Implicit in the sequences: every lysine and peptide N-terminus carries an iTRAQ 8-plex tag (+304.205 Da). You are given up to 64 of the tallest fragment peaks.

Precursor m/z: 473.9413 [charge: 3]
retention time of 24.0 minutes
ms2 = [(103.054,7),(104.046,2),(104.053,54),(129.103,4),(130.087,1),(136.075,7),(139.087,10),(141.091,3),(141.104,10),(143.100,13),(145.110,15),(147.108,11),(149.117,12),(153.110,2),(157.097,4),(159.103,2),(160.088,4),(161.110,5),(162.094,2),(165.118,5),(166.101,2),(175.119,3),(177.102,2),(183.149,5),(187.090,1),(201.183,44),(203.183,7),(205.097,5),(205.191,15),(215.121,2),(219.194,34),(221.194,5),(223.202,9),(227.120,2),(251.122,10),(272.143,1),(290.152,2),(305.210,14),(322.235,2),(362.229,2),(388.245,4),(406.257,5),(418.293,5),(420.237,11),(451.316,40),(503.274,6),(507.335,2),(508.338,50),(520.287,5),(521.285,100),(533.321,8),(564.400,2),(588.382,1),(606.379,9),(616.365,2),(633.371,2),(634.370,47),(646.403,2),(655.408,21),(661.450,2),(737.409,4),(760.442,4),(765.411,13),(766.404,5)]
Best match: TDIMFGK, probability 99%
Mods: only the fixed ones
Chemical formula: C50[13C]14H106N14[15N]2O17S
Monoisotopic mass: 1418.8053 Da
Error: -2.3 ppm
Bonds covered: 6 of 6
Annotated peaks:
mz,ion
521.285,b_2
104.053,imm M
508.338,y_2
634.370,b_3
451.316,y_1
655.408,y_3
305.210,intact tag
765.411,b_4
606.379,a_3
503.274,b_2-H2O
205.097,internal-FG
406.257,b_1
616.365,b_3-H2O
177.102,internal-FG-CO

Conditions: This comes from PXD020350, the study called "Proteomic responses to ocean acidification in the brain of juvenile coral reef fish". The sample under study is from Acanthochromis polyacanthus. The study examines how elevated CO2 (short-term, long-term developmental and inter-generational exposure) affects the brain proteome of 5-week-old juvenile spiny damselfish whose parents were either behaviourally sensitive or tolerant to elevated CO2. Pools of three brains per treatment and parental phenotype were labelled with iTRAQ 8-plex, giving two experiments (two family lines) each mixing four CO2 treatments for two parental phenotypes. Sample details: material: whole brain; time: juvenile, 5 weeks old; extract: protein, tryptic peptides, SCX fractionated; mixed channels: control and elevated CO2 (short-term, long-term, inter-generational) for sensitive and tolerant parental phenotypes. The proteins had been digested by trypsin. These spectra were measured on Q Exactive HF.